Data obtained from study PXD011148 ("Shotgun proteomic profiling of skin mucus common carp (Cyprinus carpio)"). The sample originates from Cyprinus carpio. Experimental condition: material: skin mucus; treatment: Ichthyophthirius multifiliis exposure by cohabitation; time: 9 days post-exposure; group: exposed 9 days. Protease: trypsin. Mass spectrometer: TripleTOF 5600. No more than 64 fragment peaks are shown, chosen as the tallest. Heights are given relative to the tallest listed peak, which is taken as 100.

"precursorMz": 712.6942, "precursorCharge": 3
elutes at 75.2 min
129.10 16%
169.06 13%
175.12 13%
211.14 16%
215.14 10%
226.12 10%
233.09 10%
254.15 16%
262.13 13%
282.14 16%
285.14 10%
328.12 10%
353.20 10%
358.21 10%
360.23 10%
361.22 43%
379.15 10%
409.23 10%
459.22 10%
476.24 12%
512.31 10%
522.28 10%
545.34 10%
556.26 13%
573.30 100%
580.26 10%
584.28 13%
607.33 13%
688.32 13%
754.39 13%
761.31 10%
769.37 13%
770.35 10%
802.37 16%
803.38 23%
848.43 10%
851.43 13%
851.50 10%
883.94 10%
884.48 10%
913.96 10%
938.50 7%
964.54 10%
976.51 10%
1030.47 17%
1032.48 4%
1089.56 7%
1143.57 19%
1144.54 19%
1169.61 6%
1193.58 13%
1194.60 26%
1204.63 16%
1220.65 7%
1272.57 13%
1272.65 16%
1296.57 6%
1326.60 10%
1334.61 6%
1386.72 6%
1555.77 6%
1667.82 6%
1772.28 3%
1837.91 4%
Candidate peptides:
1. EGLAPLFHQLDINDPDSVR, almost certain, 99%
Modified residues: none
Theoretical neutral mass: 2135.0647 Da
Mass error: -1.9 ppm
Share of listed intensity explained: 33%
Bonds covered: 8 of 18
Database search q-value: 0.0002
Observed mass: 2135.061 Da
Assignments: 573.30 [y5]; 361.22 [y3]; 1143.57 [y10]; 1030.47 [y9]; 802.37 [y7]; 169.06 [b2-H2O]; 688.32 [y6]; 175.12 [y1]; 769.37 [y13-H2O++]; 476.24 [y4]; 358.21 [internal-PLF]; 459.22 [y4-NH3]